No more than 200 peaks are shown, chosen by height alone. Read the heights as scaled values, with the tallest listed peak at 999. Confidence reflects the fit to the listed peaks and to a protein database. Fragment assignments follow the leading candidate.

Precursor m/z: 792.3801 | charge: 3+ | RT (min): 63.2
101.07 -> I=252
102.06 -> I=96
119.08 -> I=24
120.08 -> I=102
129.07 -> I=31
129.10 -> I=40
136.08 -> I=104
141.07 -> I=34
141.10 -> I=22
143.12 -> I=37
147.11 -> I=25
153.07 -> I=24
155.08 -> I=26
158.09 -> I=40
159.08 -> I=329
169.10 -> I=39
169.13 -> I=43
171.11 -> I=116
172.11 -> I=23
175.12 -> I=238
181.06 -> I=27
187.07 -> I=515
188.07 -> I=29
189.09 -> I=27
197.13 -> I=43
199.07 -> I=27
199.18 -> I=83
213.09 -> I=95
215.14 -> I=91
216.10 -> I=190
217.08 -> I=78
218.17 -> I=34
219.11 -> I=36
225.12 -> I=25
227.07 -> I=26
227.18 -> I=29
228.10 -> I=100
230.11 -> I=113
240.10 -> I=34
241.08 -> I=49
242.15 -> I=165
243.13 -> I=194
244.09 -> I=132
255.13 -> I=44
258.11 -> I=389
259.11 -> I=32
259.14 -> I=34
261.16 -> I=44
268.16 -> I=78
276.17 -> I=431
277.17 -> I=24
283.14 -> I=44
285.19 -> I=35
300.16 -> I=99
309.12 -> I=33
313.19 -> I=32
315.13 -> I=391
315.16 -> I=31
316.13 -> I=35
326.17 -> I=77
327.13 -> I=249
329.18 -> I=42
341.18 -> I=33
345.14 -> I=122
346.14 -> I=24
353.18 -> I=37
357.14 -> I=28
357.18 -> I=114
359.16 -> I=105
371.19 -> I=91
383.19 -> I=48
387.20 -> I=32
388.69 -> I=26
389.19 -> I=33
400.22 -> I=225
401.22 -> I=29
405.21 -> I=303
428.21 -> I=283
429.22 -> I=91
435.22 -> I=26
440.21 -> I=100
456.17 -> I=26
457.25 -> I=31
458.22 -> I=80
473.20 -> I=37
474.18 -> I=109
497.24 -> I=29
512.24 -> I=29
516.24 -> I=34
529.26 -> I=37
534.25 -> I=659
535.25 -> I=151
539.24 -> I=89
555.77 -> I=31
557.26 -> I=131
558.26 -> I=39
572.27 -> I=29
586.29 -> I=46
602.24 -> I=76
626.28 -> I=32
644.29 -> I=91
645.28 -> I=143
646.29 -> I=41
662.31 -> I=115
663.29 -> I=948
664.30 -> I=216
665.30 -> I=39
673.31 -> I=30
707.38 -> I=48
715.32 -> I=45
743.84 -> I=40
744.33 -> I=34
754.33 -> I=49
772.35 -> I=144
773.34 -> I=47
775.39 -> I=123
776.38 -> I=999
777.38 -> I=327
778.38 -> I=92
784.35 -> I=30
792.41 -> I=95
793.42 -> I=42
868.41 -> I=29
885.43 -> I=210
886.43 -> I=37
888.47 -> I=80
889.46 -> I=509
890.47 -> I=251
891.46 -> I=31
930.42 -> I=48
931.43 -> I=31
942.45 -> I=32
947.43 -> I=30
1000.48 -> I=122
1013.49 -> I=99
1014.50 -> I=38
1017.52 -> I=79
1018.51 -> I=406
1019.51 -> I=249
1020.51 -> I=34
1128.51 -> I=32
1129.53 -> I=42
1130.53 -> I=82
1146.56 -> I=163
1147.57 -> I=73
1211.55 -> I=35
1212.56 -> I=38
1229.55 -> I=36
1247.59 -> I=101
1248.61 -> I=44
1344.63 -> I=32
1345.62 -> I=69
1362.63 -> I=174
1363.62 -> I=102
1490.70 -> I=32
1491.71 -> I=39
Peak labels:
m/z 175.12: y1 +R
m/z 276.17: y2 +T
m/z 405.21: y3 +E
m/z 534.25: y4 +E
m/z 663.29: y5 +Q[Deamidated]
m/z 776.38: y6 +L
m/z 388.69: y6²⁺
m/z 889.46: y7 +L
m/z 1018.51: y8 +E
m/z 1146.56: y9 +Q
m/z 1247.59: y10 +T
m/z 1362.63: y11 +D
m/z 1490.70: y12 +Q
m/z 187.07: b2 +DA
m/z 258.11: b3 +A
m/z 315.13: b4 +G
m/z 428.21: b5 +L
m/z 557.26: b6 +E
m/z 644.29: b7 +S
m/z 772.35: b8 +Q
m/z 885.43: b9 +L
m/z 1013.49: b10 +Q
m/z 1128.51: b11 +D
m/z 1229.55: b12 +T
m/z 158.09: y1-NH3
m/z 259.14: y2-NH3
m/z 387.20: y3-H2O
m/z 516.24: y4-H2O
m/z 645.28: y5-H2O
m/z 1000.48: y8-H2O
m/z 1129.53: y9-NH3
m/z 1344.63: y11-H2O
m/z 1345.62: y11-NH3
m/z 673.31: y11-NH3²⁺
m/z 240.10: b3-H2O
m/z 539.24: b6-H2O
m/z 626.28: b7-H2O
m/z 754.33: b8-H2O
m/z 868.41: b9-NH3
m/z 1211.55: b12-H2O
m/z 159.08: a2
m/z 230.11: a3
m/z 400.22: a5
m/z 529.26: a6
m/z 129.07: internal AG
m/z 143.12: internal GL-CO
m/z 171.11: internal GL
m/z 189.09: internal ES-CO
m/z 199.07: internal ES-H2O
m/z 199.18: internal LL-CO
m/z 215.14: internal LE-CO
m/z 216.10: internal SQ
m/z 217.08: internal ES
m/z 225.12: internal LE-H2O
m/z 227.18: internal LL
m/z 242.15: internal QL
m/z 243.13: internal LE
m/z 244.09: internal QD
m/z 300.16: internal GLE
m/z 313.19: internal AAGL
m/z 327.13: internal ESQ-H2O
m/z 329.18: internal SQL
m/z 345.14: internal ESQ
m/z 353.18: internal QEL-H2O
m/z 357.18: internal LQD
m/z 359.16: internal TQE
m/z 371.19: internal QEL
m/z 458.22: internal LESQ
m/z 473.20: internal QDTQ
m/z 474.18: internal DTQE
m/z 101.07: Imm-Q
m/z 102.06: Imm-E
m/z 188.07: b2+i
m/z 259.11: b3+i
m/z 277.17: y2+i
m/z 316.13: b4+i
m/z 401.22: a5+i
m/z 429.22: b5+i
m/z 535.25: y4+i
m/z 646.29: y5-H2O+i
m/z 664.30: y5+i
m/z 665.30: y5+2i
m/z 777.38: y6+i
m/z 778.38: y6+2i
m/z 886.43: b9+i
m/z 890.47: y7+i
m/z 1014.50: b10+i
m/z 1019.51: y8+i
m/z 1020.51: y8+2i
m/z 1212.56: b12-H2O+i
m/z 1491.71: y12+i
Top candidate: DAAGLESQLQDTQELLQ[Deamidated]EETR (0.99)
Formula: C97H159N27O42 | Error: +2.1 ppm | Share of listed intensity explained: 81% | Bonds covered: 19 of 20 | Source protein: Myosin-10 (Myh10, Q61879) | Protein's organism: Mus musculus

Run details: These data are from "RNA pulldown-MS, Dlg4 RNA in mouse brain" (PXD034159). Source species: Mus musculus. Conditions of this sample: material: brain lysate; extract: RNA pulldown eluate (biotin elution). The protein sample was treated with trypsin for digestion. Instrument: Q Exactive HF.